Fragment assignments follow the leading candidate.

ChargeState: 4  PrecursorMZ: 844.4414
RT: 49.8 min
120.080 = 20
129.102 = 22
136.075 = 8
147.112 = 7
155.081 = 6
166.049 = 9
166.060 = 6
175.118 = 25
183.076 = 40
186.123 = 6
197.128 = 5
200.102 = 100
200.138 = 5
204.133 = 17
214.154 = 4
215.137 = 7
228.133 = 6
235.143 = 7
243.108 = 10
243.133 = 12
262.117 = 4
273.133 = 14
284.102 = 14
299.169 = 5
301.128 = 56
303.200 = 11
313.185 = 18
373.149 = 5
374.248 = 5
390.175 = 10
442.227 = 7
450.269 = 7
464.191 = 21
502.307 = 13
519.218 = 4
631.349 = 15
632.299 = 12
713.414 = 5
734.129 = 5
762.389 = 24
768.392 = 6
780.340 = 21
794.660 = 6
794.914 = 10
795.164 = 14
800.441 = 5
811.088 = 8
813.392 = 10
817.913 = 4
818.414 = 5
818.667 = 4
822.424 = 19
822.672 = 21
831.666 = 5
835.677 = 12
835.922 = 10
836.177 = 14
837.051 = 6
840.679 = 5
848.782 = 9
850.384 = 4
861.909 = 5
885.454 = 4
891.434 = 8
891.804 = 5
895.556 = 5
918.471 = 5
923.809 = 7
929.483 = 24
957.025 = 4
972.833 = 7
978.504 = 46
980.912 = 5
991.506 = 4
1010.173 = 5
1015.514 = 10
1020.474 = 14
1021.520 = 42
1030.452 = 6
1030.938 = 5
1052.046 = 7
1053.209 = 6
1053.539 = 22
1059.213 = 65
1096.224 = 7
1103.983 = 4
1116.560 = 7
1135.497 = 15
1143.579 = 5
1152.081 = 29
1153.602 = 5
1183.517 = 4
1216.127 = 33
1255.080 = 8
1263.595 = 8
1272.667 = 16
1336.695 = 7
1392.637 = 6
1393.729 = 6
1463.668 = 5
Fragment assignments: 120.080 F immonium, 175.118 y1, 183.076 b2-17, 200.102 b2, 200.138 KA internal, 215.137 LE-28 internal, 243.108 NQ internal, 243.133 LE internal, 262.117 FN internal, 313.185 b3, 374.248 y3, 390.175 FNQ internal, 442.227 b4, 502.307 y4, 519.218 EFNQ internal, 631.349 y5, 632.299 y10^2, 762.389 y6, 768.392 y19^3, 794.660 y26^4, 794.914 y26^4 iso1, 795.164 y26^4 iso2, 811.088 y20^3, 813.392 b7-18, 848.782 y21^3, 891.434 y7, 929.483 y23^3, 978.504 y24^3, 1020.474 y8, 1021.520 y25^3, 1052.046 y17^2, 1059.213 y26^3, 1116.560 y18^2, 1135.497 y9, 1152.081 y19^2, 1216.127 y20^2, 1263.595 y10, 1336.695 y22^2, 1392.637 y11, 1393.729 y23^2, 1463.668 y12
Peptide call: AQLEFNQIKAEIERKLAEKDEEMEQAKR
Conf.: very strong, 99%
PTMs: none; Chemical formula: C144H240N42O49S; Calculated mass: 3373.7300 Da; Backbone bonds with an ion: 21 of 27; Neutral mass: 3373.736 Da

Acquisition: The sample is from Homo sapiens. Conditions of this sample: clinical group: histologically normal; time: fetal; material: heart; extract: basic reversed-phase peptide fractionation; method: basic reversed-phase fractionation, LTQ Orbitrap Elite; fraction: 29. Digested with trypsin. Fragmentation by HCD.